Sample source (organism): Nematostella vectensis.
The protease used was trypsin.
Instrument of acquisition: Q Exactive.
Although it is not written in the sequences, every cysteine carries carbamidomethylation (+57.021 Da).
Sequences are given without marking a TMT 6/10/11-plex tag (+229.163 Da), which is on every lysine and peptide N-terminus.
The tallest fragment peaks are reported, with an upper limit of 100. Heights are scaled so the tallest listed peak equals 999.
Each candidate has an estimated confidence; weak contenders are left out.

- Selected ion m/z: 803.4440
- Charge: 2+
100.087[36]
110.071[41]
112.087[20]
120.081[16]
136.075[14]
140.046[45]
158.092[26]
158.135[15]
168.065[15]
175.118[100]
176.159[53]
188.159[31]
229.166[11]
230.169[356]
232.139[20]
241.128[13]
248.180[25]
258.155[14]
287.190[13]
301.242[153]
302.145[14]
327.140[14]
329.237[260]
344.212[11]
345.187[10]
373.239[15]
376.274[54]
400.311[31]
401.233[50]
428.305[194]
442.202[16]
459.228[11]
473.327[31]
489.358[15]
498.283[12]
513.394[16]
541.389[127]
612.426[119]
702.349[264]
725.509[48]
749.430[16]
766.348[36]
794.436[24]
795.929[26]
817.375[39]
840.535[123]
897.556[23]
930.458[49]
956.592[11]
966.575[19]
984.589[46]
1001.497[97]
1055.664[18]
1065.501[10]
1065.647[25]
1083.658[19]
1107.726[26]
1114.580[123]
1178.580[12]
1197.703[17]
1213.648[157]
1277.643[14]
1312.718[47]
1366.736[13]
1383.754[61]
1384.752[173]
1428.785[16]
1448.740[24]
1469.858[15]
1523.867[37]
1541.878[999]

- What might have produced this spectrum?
  VVLALDGSVNSM[Oxidation]R
Estimated probability: 99%

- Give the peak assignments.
  y1 +R = 175.118 | y7 = 766.348 | y10 +ALD = 1065.501 | y11 +L = 1178.580 | y12 +V = 1277.643 | b1 +V = 329.237 | b2 +V = 428.305 | b3 +L = 541.389 | b4 +A = 612.426 | b5 +L = 725.509 | b6 +D = 840.535 | b7 +G = 897.556 | b8 +S = 984.589 | b9 +V = 1083.658 | b10 +N = 1197.703 | y1-NH3 = 158.092 | y2-CH4SO = 258.155 | y3-CH4SO = 345.187 | y4-CH4SO = 459.228 | y7-CH4SO = 702.349 | y8-CH4SO = 817.375 | y9-CH4SO = 930.458 | y10-CH4SO = 1001.497 | y11-CH4SO = 1114.580 | y12-CH4SO = 1213.648 | b8-H2O = 966.575 | b9-H2O = 1065.647 | a1 = 301.242 | a2 = 400.311 | a3 = 513.394 | a8 = 956.592 | a9 = 1055.664 | precursor-H2O++ = 794.436 | imm(R-NH3) = 112.087 | cleaved tag = 230.169

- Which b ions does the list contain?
  b1, b2, b3, b4, b5, b6, b7, b8, b9 and b10.